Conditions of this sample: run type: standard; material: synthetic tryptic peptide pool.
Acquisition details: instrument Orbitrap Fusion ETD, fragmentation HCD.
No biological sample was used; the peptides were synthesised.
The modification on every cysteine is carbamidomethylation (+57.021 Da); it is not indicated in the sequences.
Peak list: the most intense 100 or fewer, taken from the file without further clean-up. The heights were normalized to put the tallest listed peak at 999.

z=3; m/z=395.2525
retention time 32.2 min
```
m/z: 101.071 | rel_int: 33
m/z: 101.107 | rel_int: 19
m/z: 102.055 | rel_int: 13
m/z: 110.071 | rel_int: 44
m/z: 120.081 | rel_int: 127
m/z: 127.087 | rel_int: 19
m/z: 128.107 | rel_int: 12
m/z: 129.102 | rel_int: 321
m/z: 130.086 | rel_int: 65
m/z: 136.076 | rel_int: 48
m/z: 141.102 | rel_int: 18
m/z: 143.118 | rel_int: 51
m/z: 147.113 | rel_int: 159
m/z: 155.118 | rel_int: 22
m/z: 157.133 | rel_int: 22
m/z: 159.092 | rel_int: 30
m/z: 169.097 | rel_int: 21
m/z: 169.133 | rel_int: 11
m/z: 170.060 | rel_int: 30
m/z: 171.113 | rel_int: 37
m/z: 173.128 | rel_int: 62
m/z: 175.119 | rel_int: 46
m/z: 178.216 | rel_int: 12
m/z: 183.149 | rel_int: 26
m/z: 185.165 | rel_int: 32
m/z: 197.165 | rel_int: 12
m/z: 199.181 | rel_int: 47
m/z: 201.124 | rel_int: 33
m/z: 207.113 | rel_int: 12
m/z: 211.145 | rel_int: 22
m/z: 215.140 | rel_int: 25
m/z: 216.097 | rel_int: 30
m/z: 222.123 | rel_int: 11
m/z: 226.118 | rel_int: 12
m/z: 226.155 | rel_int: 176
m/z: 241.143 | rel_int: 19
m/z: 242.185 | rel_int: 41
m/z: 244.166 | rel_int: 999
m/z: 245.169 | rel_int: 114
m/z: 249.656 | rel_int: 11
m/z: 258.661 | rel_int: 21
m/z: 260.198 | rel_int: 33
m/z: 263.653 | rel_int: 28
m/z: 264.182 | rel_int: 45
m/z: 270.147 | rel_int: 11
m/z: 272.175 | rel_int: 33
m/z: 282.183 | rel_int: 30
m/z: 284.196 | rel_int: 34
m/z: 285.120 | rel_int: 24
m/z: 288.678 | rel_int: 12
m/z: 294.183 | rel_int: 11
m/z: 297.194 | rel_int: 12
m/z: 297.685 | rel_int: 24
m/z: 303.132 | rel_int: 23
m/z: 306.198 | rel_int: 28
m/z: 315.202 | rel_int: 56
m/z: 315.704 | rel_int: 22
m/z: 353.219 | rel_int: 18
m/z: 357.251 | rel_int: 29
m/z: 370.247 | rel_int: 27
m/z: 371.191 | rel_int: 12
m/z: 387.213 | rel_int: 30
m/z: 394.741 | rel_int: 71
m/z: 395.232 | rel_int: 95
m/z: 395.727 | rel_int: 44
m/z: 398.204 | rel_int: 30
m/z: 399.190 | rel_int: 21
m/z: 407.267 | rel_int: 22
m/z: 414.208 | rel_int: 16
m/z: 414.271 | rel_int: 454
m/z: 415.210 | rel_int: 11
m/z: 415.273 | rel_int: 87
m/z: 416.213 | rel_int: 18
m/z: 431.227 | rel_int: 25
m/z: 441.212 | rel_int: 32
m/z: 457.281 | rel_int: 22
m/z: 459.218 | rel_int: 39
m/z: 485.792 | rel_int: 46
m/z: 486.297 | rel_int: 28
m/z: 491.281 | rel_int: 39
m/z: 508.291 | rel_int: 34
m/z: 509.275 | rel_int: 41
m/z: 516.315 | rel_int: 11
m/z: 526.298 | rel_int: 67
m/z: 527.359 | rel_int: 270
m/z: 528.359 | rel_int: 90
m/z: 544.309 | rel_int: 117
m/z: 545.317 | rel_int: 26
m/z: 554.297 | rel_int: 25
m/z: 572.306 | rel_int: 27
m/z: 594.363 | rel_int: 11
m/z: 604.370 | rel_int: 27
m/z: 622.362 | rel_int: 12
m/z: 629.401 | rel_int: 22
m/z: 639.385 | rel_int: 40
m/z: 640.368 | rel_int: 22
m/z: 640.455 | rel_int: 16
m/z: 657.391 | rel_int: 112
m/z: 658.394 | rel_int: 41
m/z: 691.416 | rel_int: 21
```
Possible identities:
1. LKQSSLLGLPK (99%)
Mods: none
Molecular formula: C54H98N14O15
Monoisotopic mass: 1182.7336 Da
Precursor error: +1.7 ppm
Intensity explained: 70%
Bonds covered: 9 of 10
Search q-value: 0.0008
Precursor neutral mass: 1182.736 Da
Peptide ends: one end was not made by the enzyme
Stretches of unproven order: L1-K2
Fragment matches:
- imm(Q), 101.071
- imm(K), 101.107
- y1-18, 129.102
- y1-17, 130.086
- internal-LG-28, 143.118
- y1, 147.113
- internal-LG, 171.113
- internal-SL-28, 173.128
- internal-LP-28, 183.149
- internal-SL, 201.124
- internal-LP, 211.145
- internal-QS, 216.097
- y2-18, 226.155
- b2, 242.185
- y2, 244.166
- y2 iso1, 245.169
- b5-18^2+, 263.653
- y5^2+, 264.182
- y8^3+, 272.175
- internal-LLG, 284.196
- internal-QSS-18, 285.120
- internal-QSS, 303.132
- b3-17, 353.219
- y3, 357.251
- b3, 370.247
- y4, 414.271
- y4 iso1, 415.273
- internal-QSSL, 416.213
- internal-KQSS, 431.227
- b4, 457.281
- a5, 516.315
- b5-18, 526.298
- y5, 527.359
- y5 iso1, 528.359
- b5, 544.309
- b5 iso1, 545.317
- a6, 629.401
- b6-18, 639.385
- b6-17, 640.368
- y6, 640.455
- b6, 657.391
- b6 iso1, 658.394